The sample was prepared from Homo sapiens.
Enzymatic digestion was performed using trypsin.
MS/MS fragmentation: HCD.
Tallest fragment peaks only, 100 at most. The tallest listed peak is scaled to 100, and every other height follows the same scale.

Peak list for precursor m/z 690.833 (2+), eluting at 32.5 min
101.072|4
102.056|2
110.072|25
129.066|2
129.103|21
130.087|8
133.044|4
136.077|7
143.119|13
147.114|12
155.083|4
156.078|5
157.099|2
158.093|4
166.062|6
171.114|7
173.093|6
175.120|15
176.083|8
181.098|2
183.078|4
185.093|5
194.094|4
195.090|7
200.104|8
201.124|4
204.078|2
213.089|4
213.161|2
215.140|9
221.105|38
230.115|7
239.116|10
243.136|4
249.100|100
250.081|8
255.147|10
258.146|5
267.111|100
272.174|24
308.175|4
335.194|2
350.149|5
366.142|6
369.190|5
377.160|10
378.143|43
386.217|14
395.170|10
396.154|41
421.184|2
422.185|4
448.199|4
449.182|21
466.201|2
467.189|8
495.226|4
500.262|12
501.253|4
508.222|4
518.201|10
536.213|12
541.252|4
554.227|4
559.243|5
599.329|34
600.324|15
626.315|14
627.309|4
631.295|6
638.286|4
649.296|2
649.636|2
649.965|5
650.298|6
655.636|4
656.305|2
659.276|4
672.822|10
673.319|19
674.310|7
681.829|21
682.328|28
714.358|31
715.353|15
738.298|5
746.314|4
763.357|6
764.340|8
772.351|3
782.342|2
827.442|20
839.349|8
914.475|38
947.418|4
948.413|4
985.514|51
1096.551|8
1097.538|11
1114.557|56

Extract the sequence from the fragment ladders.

The precursor ion at m/z 690.833 carries charge 2+, so its neutral mass is 1379.651 Da.

For the y series, read from the C-terminus and start from water plus a proton (19.018):
y1 175.120: +156.102 = R
y2 272.174: +97.054 = P
y3 386.217: +114.043 = N
y4 500.262: +114.045 = N
y5 599.329: +99.067 = V
y6 714.358: +115.029 = D
y7 827.442: +113.084 = L/I
y8 914.475: +87.033 = S
y9 985.514: +71.039 = A
y10 1114.557: +129.043 = a mass that would fit E
Subtract the last y ion from the whole peptide (MH+): 266.10 = a gap that may be E + H (this step gives no order)

b ladder, read from the N-terminal end, beginning with a proton (1.007):
b2 267.111: +266.104 = a gap that may be E + H (this step gives no order)
b3 396.154: +129.043 = a mass that would fit E
b4 467.189: +71.035 = A
b5 554.227: +87.038 = S
b7 782.342: +228.115 = a gap that may be D + L/I, or E + V (this step gives no order)

These steps get as far as <gap 266.104><gap 129.043>ASLDVNNPR, leaving the gaps open. Any L could be I.

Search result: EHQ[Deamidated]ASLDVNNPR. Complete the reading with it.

- EH: calculated 266.102, observed 266.104
- Q[Deamidated]: calculated 129.043, observed 129.043
Peptide mass: 1379.643 Da (calculated).

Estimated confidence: 99%
Ions assigned:
267.111	b2
249.100	b2-H2O
1114.557	y10
985.514	y9
378.143	b3-H2O
396.154	b3
914.475	y8
599.329	y5
714.358	y6
682.328	precursor-H2O(2+) M+1
110.072	H immonium
272.174	y2
449.182	b4-H2O
681.829	precursor-H2O(2+)
827.442	y7
175.120	y1
386.217	y3
626.315	y11(2+)
500.262	y4
536.213	b5-H2O
1097.538	y10-NH3
255.147	y2-NH3
239.116	a2
467.189	b4
1096.551	y10-H2O
369.190	y3-NH3
201.124	int SL
554.227	b5
158.093	y1-NH3
649.296	b6-H2O
782.342	b7
102.056	a1